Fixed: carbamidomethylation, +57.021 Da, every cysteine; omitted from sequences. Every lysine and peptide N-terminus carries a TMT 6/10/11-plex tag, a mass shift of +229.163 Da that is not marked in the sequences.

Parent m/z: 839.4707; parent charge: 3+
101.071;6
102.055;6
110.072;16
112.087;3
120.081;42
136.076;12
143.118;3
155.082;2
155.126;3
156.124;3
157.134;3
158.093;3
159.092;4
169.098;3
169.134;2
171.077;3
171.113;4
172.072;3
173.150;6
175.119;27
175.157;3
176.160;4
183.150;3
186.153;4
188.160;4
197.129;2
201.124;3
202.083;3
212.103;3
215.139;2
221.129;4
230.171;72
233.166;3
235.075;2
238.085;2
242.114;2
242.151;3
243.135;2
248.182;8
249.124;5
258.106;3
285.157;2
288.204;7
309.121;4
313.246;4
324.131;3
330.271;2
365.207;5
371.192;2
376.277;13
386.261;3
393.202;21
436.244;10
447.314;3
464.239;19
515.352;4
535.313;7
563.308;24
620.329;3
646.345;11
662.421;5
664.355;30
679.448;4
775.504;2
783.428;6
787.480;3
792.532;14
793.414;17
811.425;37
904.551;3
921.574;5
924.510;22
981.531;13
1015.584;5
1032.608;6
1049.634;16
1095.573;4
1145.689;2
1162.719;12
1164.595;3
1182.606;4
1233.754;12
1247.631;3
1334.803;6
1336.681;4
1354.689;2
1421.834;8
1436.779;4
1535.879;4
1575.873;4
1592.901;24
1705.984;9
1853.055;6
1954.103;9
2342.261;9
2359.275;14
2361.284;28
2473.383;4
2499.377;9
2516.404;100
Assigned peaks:
175.119 → y1 +R
679.448 → y3 +FK
792.532 → y4 +L
921.574 → y5 +E
1049.634 → y6 +Q
1162.719 → y7 +I
1233.754 → y8 +A
1334.803 → y9 +T
1421.834 → y10 +S
1535.879 → y11 +N
1592.901 → y12 +G
1705.984 → y13 +I
1853.055 → y14 +F
1954.103 → y15 +T
393.202 → b1 +M(+31.99)
464.239 → b2 +A
563.308 → b3 +V
664.355 → b4 +T
811.425 → b5 +F
924.510 → b6 +I
981.531 → b7 +G
1095.573 → b8 +N
1182.606 → b9 +S
1354.689 → b11 +TA
158.093 → y1-NH3
515.352 → y2-NH3
662.421 → y3-NH3
775.504 → y4-NH3
904.551 → y5-NH3
1032.608 → y6-NH3
1145.689 → y7-NH3
1575.873 → y12-NH3
646.345 → b4-H2O
793.414 → b5-H2O
1164.595 → b9-H2O
1336.681 → b11-H2O
365.207 → a1
436.244 → a2
535.313 → a3
783.428 → a5
2516.404 → precursor
143.118 → internal AV-CO
171.113 → internal AV
172.072 → internal GN
201.124 → internal VT
202.083 → internal NS
215.139 → internal EL-CO
221.129 → internal TF-CO
242.151 → internal IQ
243.135 → internal EL
249.124 → internal TF
285.157 → internal IGN
371.192 → internal IQE
101.071 → imm. Q
102.055 → imm. E
112.087 → imm. R-NH3
120.081 → imm. F
230.171 → intact tag
Shortlist: {"M(+31.99)AVTFIGNSTAIQELFKR": 0.90}
Modified residues: dioxidation on M1; Elemental formula: C107[13C]8H188N26[15N]2O32S; Share of listed intensity explained: 75%; Backbone bonds with an ion: 16 of 17; Species: Homo sapiens; Neutral mass: 2515.390 Da

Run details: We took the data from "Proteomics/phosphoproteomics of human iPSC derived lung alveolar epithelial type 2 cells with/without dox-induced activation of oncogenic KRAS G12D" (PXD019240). The sample material stems from Homo sapiens. Sample details: strain: iPSC line with NKX2-1 GFP and SFTPC tdTomato reporters; material: iPSC-derived alveolar epithelial type 2 cells; genotype: doxycycline-inducible KRAS G12D in AAVS1; extract: whole proteome; tmt mix: doxycycline vs vehicle. Proteolysis was carried out with trypsin. Analysis was carried out on Q Exactive HF-X. Multiply charged fragments may be listed at their singly charged m/z, since the data were charge-deconvoluted.